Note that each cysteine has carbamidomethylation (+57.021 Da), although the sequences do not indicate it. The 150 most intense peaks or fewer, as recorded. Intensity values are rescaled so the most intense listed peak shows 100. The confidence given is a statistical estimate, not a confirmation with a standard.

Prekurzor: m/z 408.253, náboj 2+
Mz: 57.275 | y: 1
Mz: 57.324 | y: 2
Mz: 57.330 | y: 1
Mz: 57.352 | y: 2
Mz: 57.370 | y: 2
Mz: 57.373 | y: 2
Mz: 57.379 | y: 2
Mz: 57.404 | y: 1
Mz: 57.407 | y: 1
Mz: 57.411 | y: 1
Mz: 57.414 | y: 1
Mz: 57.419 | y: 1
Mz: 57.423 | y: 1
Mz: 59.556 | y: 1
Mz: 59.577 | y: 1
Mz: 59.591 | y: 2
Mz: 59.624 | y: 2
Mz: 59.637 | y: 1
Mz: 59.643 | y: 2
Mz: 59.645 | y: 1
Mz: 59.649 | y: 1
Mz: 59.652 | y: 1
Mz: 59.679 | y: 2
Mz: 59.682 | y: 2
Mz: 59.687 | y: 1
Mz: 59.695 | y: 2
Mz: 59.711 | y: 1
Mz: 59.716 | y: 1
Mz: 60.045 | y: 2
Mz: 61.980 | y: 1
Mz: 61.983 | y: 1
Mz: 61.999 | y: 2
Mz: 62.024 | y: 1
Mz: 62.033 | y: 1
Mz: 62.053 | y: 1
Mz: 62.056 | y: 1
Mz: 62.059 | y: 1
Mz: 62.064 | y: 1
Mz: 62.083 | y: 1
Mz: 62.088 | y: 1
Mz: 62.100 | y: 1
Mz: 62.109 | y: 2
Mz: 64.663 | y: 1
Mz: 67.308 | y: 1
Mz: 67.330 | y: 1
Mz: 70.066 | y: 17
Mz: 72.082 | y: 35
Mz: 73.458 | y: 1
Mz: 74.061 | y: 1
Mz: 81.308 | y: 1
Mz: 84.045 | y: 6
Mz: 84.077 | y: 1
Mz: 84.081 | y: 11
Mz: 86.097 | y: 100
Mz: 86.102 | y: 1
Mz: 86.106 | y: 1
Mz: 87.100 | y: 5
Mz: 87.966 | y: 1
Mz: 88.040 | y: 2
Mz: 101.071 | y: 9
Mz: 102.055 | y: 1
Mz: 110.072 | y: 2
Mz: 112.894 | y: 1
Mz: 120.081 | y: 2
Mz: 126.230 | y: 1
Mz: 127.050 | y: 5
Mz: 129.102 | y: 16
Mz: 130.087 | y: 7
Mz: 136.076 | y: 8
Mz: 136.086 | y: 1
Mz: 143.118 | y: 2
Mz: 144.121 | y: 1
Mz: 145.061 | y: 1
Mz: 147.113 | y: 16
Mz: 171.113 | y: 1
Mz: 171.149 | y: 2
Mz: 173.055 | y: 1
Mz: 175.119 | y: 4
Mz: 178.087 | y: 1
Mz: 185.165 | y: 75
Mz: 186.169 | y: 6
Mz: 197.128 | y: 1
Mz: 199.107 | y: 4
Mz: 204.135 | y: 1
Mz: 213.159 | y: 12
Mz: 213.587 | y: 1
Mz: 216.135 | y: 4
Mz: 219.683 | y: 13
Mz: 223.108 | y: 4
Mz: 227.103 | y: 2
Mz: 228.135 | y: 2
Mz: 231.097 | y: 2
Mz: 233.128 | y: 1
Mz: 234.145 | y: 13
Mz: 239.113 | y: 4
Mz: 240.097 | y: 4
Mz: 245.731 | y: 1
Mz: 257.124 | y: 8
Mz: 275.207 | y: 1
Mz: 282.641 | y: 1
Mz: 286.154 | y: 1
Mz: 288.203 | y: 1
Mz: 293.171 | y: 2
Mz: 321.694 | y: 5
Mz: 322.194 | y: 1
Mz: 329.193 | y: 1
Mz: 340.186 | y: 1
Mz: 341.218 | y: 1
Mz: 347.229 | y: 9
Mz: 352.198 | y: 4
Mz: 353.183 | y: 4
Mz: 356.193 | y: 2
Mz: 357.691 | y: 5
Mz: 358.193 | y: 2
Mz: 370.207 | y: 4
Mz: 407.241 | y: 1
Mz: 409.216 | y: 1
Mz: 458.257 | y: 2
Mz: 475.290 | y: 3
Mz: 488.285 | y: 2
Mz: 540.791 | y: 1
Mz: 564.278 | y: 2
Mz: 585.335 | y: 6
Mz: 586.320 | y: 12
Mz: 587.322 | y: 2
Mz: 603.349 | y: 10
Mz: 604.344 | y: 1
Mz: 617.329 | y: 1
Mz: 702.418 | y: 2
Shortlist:
* LVQQLSK, 0.99
Modified residues: none | Chemical formula: C36H66N10O11 | Calculated mass: 814.4913 Da | Bonds covered: 6 of 6 | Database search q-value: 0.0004 | Species: Drosophila melanogaster | Measured neutral mass: 814.491 Da | Order taken from the database: none
Labelled peaks:
m/z 60.045: S immonium
m/z 72.082: V immonium
m/z 84.045: Q-NH3 immonium
m/z 84.081: K-NH3 immonium
m/z 86.097: L/I immonium
m/z 87.100: L/I immonium isotope
m/z 101.071: Q immonium
m/z 129.102: y(1)-H2O
m/z 130.087: y(1)-NH3
m/z 147.113: y(1)
m/z 185.165: a(2)
m/z 186.169: a(2) isotope
m/z 213.159: b(2)
m/z 216.135: y(2)-H2O
m/z 228.135: int. VQ
m/z 234.145: y(2)
m/z 257.124: int. QQ
m/z 293.171: y(5)-H2O(2+)
m/z 341.218: b(3)
m/z 347.229: y(3)
m/z 356.193: int. VQQ
m/z 370.207: int. QQL
m/z 458.257: y(4)-NH3
m/z 475.290: y(4)
m/z 585.335: y(5)-H2O
m/z 586.320: y(5)-NH3
m/z 587.322: y(5)-NH3 isotope
m/z 603.349: y(5)
m/z 702.418: y(6)

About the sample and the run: The sample was taken from Drosophila melanogaster. Enzyme: trypsin. Mass spectrometer: Q Exactive HF. Fragmentation method: HCD.